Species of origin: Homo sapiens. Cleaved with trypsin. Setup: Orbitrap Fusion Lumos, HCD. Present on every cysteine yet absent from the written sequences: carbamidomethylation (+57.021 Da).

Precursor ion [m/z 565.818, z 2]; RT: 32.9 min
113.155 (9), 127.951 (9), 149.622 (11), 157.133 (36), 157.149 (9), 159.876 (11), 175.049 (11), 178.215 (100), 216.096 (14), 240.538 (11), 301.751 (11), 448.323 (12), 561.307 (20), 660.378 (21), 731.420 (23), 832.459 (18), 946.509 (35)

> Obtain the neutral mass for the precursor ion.
Multiplying (m/z − 1.00728) by 2 gives a neutral mass of 1129.621 Da.

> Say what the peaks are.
{"157.133": "a2", "216.096": "int NT", "561.307": "y4", "660.378": "y5", "731.420": "y6", "832.459": "y7", "946.509": "y8"}

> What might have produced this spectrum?
* AINTAVK(gg)SGR: 99%

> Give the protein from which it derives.
Cytoplasmic dynein 1 heavy chain 1 (DYNC1H1, Q14204), residues 4083 to 4092.

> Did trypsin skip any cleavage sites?
No site was missed.

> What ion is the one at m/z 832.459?
That peak, m/z 832.459, is y7: the last 7 residues (TAVKSGR), charge 1+.

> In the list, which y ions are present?
y4, y5, y6, y7 and y8.